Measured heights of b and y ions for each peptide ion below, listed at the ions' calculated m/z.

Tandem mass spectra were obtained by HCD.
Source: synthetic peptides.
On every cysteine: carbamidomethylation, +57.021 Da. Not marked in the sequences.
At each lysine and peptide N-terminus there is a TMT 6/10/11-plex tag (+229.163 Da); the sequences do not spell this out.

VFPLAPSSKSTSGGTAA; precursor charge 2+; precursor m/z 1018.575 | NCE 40
329.239 ... 100 b1
476.307 ... 55 b2
686.444 ... 17 b4
1279.669 ... 13 y12
757.481 ... 9 b5
573.360 ... 8 b3
1350.706 ... 4 y13
1095.584 ... 3 y10
787.471 ... 2 b11++
1008.552 ... 2 y9
1182.616 ... 2 y11
1560.843 ... 2 y15
161.092 ... 1 y2
693.431 ... 1 b9++

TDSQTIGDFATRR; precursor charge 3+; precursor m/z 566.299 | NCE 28
325.690 ... 100 y5++
626.326 ... 31 y11++
762.383 ... 30 b5
1047.516 ... 21 b8
175.119 ... 17 y1
446.245 ... 16 b2
761.889 ... 16 b12++
661.335 ... 13 b4
822.422 ... 6 y7
383.204 ... 4 y6++
468.257 ... 4 y8++
518.780 ... 4 y9++
533.277 ... 4 b3
650.373 ... 4 y5
331.218 ... 3 b1
411.714 ... 3 y7++
503.305 ... 3 y4
683.838 ... 3 y12++
875.467 ... 3 b6
432.268 ... 2 y3
765.400 ... 2 y6
932.489 ... 2 b7
252.156 ... 1 y4++

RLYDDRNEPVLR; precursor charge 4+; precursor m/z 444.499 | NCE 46
175.119 ... 100 y1
484.324 ... 58 y4
446.740 ... 50 b5++
389.226 ... 46 b4++
288.203 ... 35 y2
387.271 ... 32 y3
193.639 ... 28 b1++
350.196 ... 14 b6+++
442.259 ... 9 y7++
499.773 ... 9 y8++
727.410 ... 9 y6
892.473 ... 9 b5
388.210 ... 8 b7+++
463.576 ... 8 b9+++
431.225 ... 7 b8+++
386.271 ... 6 b1
463.909 ... 6 y11+++
777.446 ... 6 b4
194.139 ... 5 y3++
242.666 ... 5 y4++
331.713 ... 5 b3++
613.367 ... 5 y5
250.181 ... 3 b2++
524.790 ... 3 b6++
662.419 ... 3 b3
695.360 ... 3 y11++
499.355 ... 2 b2
557.286 ... 2 y9++
581.812 ... 2 b7++
638.818 ... 2 y10++

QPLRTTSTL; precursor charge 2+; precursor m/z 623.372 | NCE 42
358.229 ... 100 b1
888.515 ... 53 y8
568.366 ... 22 b3
233.150 ... 15 y2
362.737 ... 10 b4++
132.102 ... 8 y1
455.282 ... 7 b2
557.825 ... 7 b8++
507.301 ... 5 b7++
678.378 ... 5 y6
791.462 ... 4 y7
320.182 ... 2 y3
413.261 ... 2 b5++
463.785 ... 2 b6++

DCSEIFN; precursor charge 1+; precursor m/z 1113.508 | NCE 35
721.302 ... 100 b4
834.386 ... 32 b5
345.197 ... 26 b1
592.260 ... 20 b3
505.228 ... 17 b2
981.455 ... 11 b6
280.129 ... 2 y2

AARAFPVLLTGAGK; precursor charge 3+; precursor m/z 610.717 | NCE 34
528.332 ... 100 b8++
584.874 ... 97 b9++
561.356 ... 90 y4
662.403 ... 83 y5
635.398 ... 52 b10++
433.297 ... 45 y2
471.790 ... 39 b7++
504.334 ... 30 y3
775.488 ... 23 y6
663.908 ... 22 b11++
699.427 ... 16 b12++
1055.656 ... 11 b8
376.276 ... 10 y1
422.256 ... 10 b6++
373.729 ... 9 b5++
888.572 ... 9 y7
331.705 ... 8 y5++
942.572 ... 7 b7
264.676 ... 5 b3++
1168.740 ... 4 b9
300.195 ... 3 b4++
599.383 ... 3 b4
727.938 ... 3 b13++
746.451 ... 3 b5
252.671 ... 2 y3++
388.247 ... 2 y6++
765.472 ... 2 y13++
1084.693 ... 2 y9
281.182 ... 1 y4++
301.207 ... 1 b1
987.640 ... 1 y8

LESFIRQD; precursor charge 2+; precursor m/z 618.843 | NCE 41
706.397 ... 100 b4
559.329 ... 82 b3
765.389 ... 36 y6
488.295 ... 34 b6++
894.432 ... 32 y7
819.481 ... 31 b5
472.297 ... 30 b2
343.254 ... 26 b1
262.103 ... 9 y2
418.204 ... 6 y3
134.045 ... 5 y1

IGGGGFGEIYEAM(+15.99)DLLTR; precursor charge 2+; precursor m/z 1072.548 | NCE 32
502.335 ... 100 y4
343.254 ... 59 b1
904.473 ... 31 b8
1017.557 ... 29 b9
175.119 ... 28 y1
400.276 ... 20 b2
718.409 ... 16 b6
571.340 ... 13 b5
1309.663 ... 13 b11
457.297 ... 12 b3
835.434 ... 12 y7
514.319 ... 11 b4
1180.620 ... 11 b10
617.362 ... 10 y5
276.167 ... 7 y2
389.251 ... 7 y3
775.430 ... 7 b7
964.477 ... 4 y8
1127.540 ... 4 y9
1240.624 ... 4 y10
1380.700 ... 4 b12
1426.688 ... 3 y12
1642.762 ... 3 b14
764.397 ... 2 y6
1801.843 ... 2 y17